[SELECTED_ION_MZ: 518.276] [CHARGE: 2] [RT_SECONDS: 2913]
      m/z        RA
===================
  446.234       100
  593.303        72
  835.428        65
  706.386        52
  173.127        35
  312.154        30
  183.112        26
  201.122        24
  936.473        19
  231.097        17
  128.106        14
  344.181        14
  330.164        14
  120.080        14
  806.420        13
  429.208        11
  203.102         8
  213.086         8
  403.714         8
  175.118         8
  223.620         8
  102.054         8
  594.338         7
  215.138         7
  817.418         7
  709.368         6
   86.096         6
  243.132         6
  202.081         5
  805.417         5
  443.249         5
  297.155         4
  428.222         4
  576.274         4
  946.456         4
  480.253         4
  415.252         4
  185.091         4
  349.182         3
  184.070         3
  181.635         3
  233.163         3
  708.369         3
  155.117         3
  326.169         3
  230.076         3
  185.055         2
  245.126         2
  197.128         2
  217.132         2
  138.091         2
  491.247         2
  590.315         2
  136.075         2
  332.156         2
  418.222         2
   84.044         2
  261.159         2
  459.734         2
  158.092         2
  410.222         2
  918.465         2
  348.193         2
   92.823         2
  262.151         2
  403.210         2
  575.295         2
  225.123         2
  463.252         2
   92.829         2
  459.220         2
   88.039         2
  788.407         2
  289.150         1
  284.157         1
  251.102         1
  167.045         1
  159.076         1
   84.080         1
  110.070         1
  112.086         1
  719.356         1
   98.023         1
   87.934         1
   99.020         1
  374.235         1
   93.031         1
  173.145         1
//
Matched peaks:
y4 446.234
y5 593.303
y7 835.428
y6 706.386
a2 173.127
b3-H2O 312.154
b2-H2O 183.112
b2 201.122
y8 936.473
internal TE 231.097
internal TEL 344.181
b3 330.164
immonium F 120.080
y4-NH3 429.208
internal TE-CO 203.102
internal TE-H2O 213.086
y1 175.118
y4++ 223.620
immonium E 102.054
internal EL-CO 215.138
y7-H2O 817.418
immonium L/I 86.096
internal EL 243.132
b4 443.249
y5++ 297.155
y4-H2O 428.222
y5-NH3 576.274
a4 415.252
internal PS 185.091
y3 349.182
internal LF-CO 233.163
internal TEL-H2O 326.169
y2-NH3 245.126
internal TELF 491.247
b5 590.315
y3-NH3 332.156
y7++ 418.222
immonium E-H2O 84.044
internal LF 261.159
y8-H2O++ 459.734
y1-NH3 158.092
y8-H2O 918.465
y2 262.151
y5-H2O 575.295
internal EL-H2O 225.123
immonium R-NH3 112.086
Candidate sequences: {"VTELFPSSR": 0.99}
Mods: none | Molecular formula: C46H74N12O15 | Monoisotopic mass: 1034.5397 Da | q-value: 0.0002 | Precursor neutral mass: 1034.537 Da | Peptide ends: one end was not made by the enzyme | Order not fixed by the main ion series: none

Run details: The sample under study is from Arabidopsis thaliana. Experimental condition: genotype: DCS2 overexpression (YFP tag); treatment: immunoprecipitation bait DCS2 (YFP tag). The peptides result from digestion with trypsin. Acquisition: HCD on Orbitrap Fusion.